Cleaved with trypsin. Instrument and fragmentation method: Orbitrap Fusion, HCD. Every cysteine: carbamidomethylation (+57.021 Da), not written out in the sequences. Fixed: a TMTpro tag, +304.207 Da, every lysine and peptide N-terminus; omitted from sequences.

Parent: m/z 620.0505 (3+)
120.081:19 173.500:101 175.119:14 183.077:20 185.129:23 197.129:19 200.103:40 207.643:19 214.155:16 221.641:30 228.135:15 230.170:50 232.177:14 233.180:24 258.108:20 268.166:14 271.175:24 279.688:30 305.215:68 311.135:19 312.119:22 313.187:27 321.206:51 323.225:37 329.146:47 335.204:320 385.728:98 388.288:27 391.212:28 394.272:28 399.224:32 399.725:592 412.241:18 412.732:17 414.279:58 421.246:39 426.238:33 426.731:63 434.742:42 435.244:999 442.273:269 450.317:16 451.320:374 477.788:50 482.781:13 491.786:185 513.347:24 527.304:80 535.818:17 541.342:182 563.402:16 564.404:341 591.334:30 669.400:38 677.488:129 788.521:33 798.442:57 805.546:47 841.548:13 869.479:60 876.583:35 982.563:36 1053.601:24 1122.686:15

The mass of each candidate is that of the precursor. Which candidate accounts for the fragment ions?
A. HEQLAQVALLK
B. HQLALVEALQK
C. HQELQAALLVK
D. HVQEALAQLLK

HVQEALAQLLK, labeled D.

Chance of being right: 0.99
Peak identities: 451.32 -> y1 | 564.40 -> y2 | 677.49 -> y3 | 805.55 -> y4 | 876.58 -> y5 | 442.27 -> b1 | 221.64 -> b1^2 | 541.34 -> b2 | 271.18 -> b2^2 | 669.40 -> b3 | 335.20 -> b3^2 | 798.44 -> b4 | 399.73 -> b4^2 | 869.48 -> b5 | 435.24 -> b5^2 | 982.56 -> b6 | 491.79 -> b6^2 | 1053.60 -> b7 | 527.30 -> b7^2 | 591.33 -> b8^2 | 788.52 -> y4-NH3 | 391.21 -> b4-NH3^2 | 426.24 -> b5-H2O^2 | 426.73 -> b5-NH3^2 | 482.78 -> b6-H2O^2 | 414.28 -> a1 | 513.35 -> a2 | 185.13 -> internal AL | 200.10 -> internal AQ | 228.14 -> internal VQ | 258.11 -> internal QE | 311.14 -> internal QEA-H2O | 313.19 -> internal LAQ | 329.15 -> internal QEA | 305.22 -> tag ion